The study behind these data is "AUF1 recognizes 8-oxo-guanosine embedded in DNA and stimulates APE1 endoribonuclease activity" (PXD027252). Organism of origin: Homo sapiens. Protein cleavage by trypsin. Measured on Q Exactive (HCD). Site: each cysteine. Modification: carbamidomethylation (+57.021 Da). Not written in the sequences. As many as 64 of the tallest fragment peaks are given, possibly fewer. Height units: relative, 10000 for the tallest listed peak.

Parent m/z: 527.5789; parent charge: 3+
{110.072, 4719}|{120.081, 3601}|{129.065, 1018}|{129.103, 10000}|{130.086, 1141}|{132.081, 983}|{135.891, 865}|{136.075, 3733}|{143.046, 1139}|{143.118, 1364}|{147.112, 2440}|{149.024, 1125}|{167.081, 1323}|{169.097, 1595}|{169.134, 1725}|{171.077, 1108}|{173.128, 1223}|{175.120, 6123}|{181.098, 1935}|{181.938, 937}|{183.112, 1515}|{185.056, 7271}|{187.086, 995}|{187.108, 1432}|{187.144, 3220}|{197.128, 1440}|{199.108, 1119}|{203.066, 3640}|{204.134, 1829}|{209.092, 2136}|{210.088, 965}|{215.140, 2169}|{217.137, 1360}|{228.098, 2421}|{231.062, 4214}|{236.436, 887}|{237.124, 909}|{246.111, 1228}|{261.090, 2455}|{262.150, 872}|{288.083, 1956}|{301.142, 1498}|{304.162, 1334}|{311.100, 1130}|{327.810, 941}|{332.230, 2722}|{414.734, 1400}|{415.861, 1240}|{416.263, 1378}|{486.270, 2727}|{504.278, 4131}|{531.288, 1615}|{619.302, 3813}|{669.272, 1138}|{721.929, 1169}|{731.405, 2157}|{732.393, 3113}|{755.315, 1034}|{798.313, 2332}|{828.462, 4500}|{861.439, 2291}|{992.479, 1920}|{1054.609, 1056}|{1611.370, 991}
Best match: DDGSTLMEIDGDKGK
Match probability: 0.99
Formula: C63H105N17O28S; Precursor mass error: +7.1 ppm; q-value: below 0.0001; Protein: Actin-like protein 6A (ACTL6A, O96019); Residues: 48-62; Residues whose order the peaks leave open: S4-L6, G11-D12
Ion assignments: y1-H2O at 129.103, y1-NH3 at 130.086, y1 at 147.112, y2-NH3 at 187.108, a2 at 203.066, y2 at 204.134, internal GST-H2O at 228.098, b2 at 231.062, internal GST at 246.111, b3 at 288.083, y3 at 332.230, y5-H2O at 486.270, y5 at 504.278, y6 at 619.302, y7 at 732.393, y8 at 861.439, y9 at 992.479